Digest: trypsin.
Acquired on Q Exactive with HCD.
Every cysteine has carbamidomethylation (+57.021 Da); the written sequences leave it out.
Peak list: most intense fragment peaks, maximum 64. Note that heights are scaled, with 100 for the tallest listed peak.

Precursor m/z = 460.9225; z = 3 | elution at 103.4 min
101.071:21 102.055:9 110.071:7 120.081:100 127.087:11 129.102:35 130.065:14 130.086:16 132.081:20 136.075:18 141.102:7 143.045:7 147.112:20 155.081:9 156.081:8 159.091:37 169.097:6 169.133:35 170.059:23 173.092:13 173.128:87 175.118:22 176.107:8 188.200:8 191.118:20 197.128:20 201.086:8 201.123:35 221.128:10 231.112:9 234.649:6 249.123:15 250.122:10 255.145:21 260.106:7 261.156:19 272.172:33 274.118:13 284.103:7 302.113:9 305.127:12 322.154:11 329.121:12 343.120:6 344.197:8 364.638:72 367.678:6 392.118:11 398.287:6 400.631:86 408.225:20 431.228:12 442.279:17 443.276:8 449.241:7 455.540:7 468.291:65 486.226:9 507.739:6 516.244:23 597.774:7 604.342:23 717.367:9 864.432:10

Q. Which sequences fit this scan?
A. SLFTVTQPVFNK
Confidence: very high, 99%
Other contenders: n/a

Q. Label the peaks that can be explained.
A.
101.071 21 imm Q
102.055 9 n/a
110.071 7 n/a
120.081 100 imm F
127.087 11 n/a
129.102 35 y(1)-H2O
130.065 14 n/a
130.086 16 y(1)-NH3
132.081 20 n/a
136.075 18 n/a
141.102 7 n/a
143.045 7 n/a
147.112 20 y(1)
155.081 9 n/a
156.081 8 n/a
159.091 37 n/a
169.097 6 n/a
169.133 35 n/a
170.059 23 n/a
173.092 13 n/a
173.128 87 a(2)
175.118 22 n/a
176.107 8 n/a
188.200 8 n/a
191.118 20 n/a
197.128 20 n/a
201.086 8 n/a
201.123 35 b(2)
221.128 10 n/a
231.112 9 n/a
234.649 6 n/a
249.123 15 n/a
250.122 10 n/a
255.145 21 n/a
260.106 7 n/a
261.156 19 y(2)
272.172 33 n/a
274.118 13 n/a
284.103 7 n/a
302.113 9 n/a
305.127 12 n/a
322.154 11 n/a
329.121 12 n/a
343.120 6 n/a
344.197 8 internal PVF
364.638 72 n/a
367.678 6 n/a
392.118 11 n/a
398.287 6 n/a
400.631 86 n/a
408.225 20 y(3)
431.228 12 b(4)-H2O
442.279 17 n/a
443.276 8 n/a
449.241 7 b(4)
455.540 7 n/a
468.291 65 n/a
486.226 9 n/a
507.739 6 n/a
516.244 23 n/a
597.774 7 n/a
604.342 23 y(5)
717.367 9 n/a
864.432 10 n/a

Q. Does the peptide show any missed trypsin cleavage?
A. Missed cleavages: none.

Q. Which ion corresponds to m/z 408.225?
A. m/z 408.225 is due to y(3), that is, the last 3 residues (FNK), charge 1+.

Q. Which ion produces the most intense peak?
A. That's imm F at m/z 120.081, in other words the immonium ion of phenylalanine.